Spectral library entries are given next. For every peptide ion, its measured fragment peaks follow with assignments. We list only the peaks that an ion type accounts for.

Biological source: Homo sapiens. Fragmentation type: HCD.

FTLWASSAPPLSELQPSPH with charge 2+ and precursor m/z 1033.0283
110.072	3	immonium H
120.082	4	immonium F
156.078	4	y1
159.093	12	immonium W
231.114	9	b2-H2O
235.121	5	y2-H2O
249.125	4	b2
253.131	17	y2
258.126	5	internal-WA
272.178	3	internal-LW-CO
300.173	7	internal-LW
308.198	4	internal-PPL
344.199	15	b3-H2O
345.157	3	internal-WAS
362.210	4	b3
371.210	3	internal-LWA
395.231	3	internal-PPLS
401.222	4	internal-TLW
419.202	4	y4-H2O
437.217	26	y4
472.258	5	internal-TLWA
524.275	6	internal-PPLSE
547.262	5	y5-H2O
565.274	3	y5
591.334	3	a5
601.318	11	y11^2
619.329	9	b5
637.360	6	internal-PPLSEL
678.359	7	y6
688.349	7	b6-H2O
759.386	4	y15^2
775.381	3	b7-H2O
807.406	3	y7
846.421	7	b8-H2O
864.433	4	b8
894.436	5	y8
1104.572	7	y10
1183.618	5	y11-H2O
1201.629	100	y11
1272.667	11	y12
1359.699	9	y13
1446.733	14	y14
1517.771	9	y15
Match confidence: 99%

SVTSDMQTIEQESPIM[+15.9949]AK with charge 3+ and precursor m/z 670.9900
129.103	7	y1-H2O
147.114	5	y1
159.114	100	a2
187.109	36	b2
187.144	7	internal-TI-CO
212.104	8	internal-QT-H2O
215.140	6	internal-TI
218.151	8	y2
230.115	4	internal-QT
240.100	20	internal-EQ-H2O
243.136	4	internal-IE
258.110	16	internal-EQ
260.108	8	internal-MQ
286.106	8	internal-TSD-H2O
288.164	18	y5^2
301.188	9	y3-CH4SO
304.116	21	internal-TSD
358.182	7	internal-PIM[+15.9949]
365.187	22	y3
435.158	6	internal-TSDM
445.214	5	internal-SPIM[+15.9949]
451.229	7	y8-H2O^2
472.203	8	b5-H2O
478.271	5	y4
490.218	5	b5
500.240	4	internal-IEQE
511.327	23	y5-CH4SO
575.328	57	y5
598.360	17	y6-CH4SO
603.251	6	b6-H2O
662.360	58	y6
727.408	10	y7-CH4SO
731.312	5	b7-H2O
749.326	5	b7
773.394	8	y7-H2O
791.403	29	y7
832.353	17	b8-H2O
850.366	12	b8
855.461	7	y8-CH4SO
902.436	17	y8-NH3
919.462	20	y8
945.450	6	b9-H2O
984.507	14	y9-CH4SO
1030.503	10	y9-H2O
1048.505	34	y9
1161.586	7	y10
1262.643	10	y11
Match confidence: 99%

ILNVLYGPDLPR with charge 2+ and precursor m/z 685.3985
136.077	18	immonium Y
175.120	12	y1
186.126	18	internal-NV-CO
199.182	16	a2
214.120	11	internal-NV
227.177	39	b2
255.147	9	y2-NH3
272.174	31	y2
327.205	35	internal-LNV
341.221	39	b3
385.261	38	y3
440.290	17	b4
597.344	35	y5
654.359	68	y6
817.423	99	y7
930.508	100	y8
1029.579	20	y9
1143.625	37	y10
Match confidence: 99%

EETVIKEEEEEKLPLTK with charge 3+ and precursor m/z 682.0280
129.102	52	y1-H2O
130.086	9	y1-NH3
147.112	28	y1
173.128	8	internal-TV-CO
201.124	11	internal-TV
211.143	7	internal-LP
231.098	34	a2
241.082	35	b2-H2O
248.161	38	y2
259.094	34	b2
342.129	17	b3-H2O
441.201	29	b4-H2O
458.298	72	y4
571.380	15	y5
676.025	100	parent-H2O^3
699.473	16	y6
736.896	66	y12^2
793.437	56	y13^2
893.484	72	y15^2
Match confidence: 99%

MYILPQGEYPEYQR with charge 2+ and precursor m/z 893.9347
136.077	20	immonium Y
158.094	3	y1-NH3
175.121	15	y1
198.126	4	internal-PQ-CO
199.109	4	internal-PE-CO
199.182	2	internal-IL-CO
226.121	16	internal-PQ
227.104	10	internal-PE
227.178	2	internal-IL
249.161	4	internal-YI-CO
267.119	100	a2
277.157	4	internal-YI
283.143	7	internal-PQG
286.154	5	y2-NH3
292.131	6	internal-YQ
295.114	71	b2
303.181	3	y2
315.133	4	internal-QGE
390.170	8	internal-EYP
408.198	10	b3
412.186	10	internal-PQGE
449.216	4	y3-NH3
466.246	11	y3
518.229	5	internal-PEYQ
575.253	3	internal-PQGEY
675.317	9	y5-NH3
692.343	19	y5
838.381	3	y6-NH3
855.410	18	y6
984.454	3	y7
1041.474	15	y8
1151.520	2	y9-H2O
1152.509	7	y9-NH3
1169.541	6	y9
1248.568	3	y10-H2O
1266.587	34	y10
1379.679	5	y11
Match confidence: 99%